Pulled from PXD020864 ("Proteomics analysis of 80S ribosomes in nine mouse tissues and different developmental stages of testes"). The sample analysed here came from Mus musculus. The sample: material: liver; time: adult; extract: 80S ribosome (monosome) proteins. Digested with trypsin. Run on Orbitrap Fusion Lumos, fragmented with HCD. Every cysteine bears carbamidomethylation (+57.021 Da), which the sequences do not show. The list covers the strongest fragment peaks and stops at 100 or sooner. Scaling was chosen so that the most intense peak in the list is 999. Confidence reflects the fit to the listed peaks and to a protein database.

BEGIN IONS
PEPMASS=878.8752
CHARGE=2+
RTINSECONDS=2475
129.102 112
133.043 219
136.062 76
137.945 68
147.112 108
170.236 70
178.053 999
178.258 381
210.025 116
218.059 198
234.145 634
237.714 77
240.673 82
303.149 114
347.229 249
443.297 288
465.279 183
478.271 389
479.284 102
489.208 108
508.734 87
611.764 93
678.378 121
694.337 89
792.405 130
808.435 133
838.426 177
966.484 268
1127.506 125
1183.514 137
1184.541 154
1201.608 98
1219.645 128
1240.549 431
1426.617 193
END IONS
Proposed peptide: LGCGEGGCGACTVMISK [high, 99%]
Modified residues: only the fixed ones
Theoretical neutral mass: 1755.7412 Da
Share of listed intensity explained: 50%
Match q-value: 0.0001
Protein match: Xanthine dehydrogenase/oxidase (Xdh, Q00519)
Residues: 44-60
Stretches of unproven order: L1-C3, G4-E5, G7-C8, G9-A10, T12-V13
Marked peaks: 129.102 -> y1-H2O | 133.043 -> imm(C(cam)) | 147.112 -> y1 | 218.059 -> internal-GC | 234.145 -> y2 | 303.149 -> a3 | 347.229 -> y3 | 478.271 -> y4 | 611.764 -> y12-H2O 2+ | 678.378 -> y6 | 838.426 -> y7 | 966.484 -> y9 | 1183.514 -> y11 | 1240.549 -> y12 | 1426.617 -> y14